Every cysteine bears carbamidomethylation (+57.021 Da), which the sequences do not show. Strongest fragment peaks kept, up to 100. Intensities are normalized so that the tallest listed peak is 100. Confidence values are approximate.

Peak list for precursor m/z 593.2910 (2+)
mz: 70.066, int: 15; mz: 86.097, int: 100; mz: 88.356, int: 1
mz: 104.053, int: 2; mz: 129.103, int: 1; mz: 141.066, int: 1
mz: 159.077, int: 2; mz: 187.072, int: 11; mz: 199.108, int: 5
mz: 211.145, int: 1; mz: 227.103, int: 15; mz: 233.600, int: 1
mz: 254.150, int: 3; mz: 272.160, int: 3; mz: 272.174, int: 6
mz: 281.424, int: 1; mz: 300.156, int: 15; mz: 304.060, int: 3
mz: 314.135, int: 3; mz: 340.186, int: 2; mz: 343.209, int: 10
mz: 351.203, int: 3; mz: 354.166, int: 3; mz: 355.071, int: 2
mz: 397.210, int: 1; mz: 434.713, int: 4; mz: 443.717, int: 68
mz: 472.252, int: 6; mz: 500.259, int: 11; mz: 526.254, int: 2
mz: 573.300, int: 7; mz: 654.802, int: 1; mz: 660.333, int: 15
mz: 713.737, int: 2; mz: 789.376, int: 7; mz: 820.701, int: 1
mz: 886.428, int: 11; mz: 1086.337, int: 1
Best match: ADLPESTEAPR, probability 99%
Mods: none
Calculated mass: 1184.5673 Da
Precursor mass error: +0.1 ppm
From protein: Heat shock 70kDa protein 4 (CNAG_06208, J9W2T4)
Protein positions: 187-197
Taxon: Cryptococcus neoformans
Neutral mass: 1184.567 Da
Order not shown by the fragments: A1-D2, P10-R11
Interpreted peaks:
70.07	immonium P
86.10	immonium L/I
159.08	a2
187.07	b2
199.11	internal-PE-CO
211.15	internal-LP
227.10	internal-PE
272.16	a3
272.17	y2
300.16	b3
314.14	internal-PES
340.19	internal-LPE
343.21	y3
397.21	b4
434.71	y8-H2O^2
443.72	y8^2
472.25	y4
500.26	y9^2
526.25	b5
573.30	y5
660.33	y6
789.38	y7
886.43	y8

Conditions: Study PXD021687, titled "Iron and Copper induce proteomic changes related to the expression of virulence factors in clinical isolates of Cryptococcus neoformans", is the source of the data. In terms of species, the sample is from Cryptococcus neoformans VNI. The sample was digested using trypsin. Instrument of acquisition: Q Exactive HF.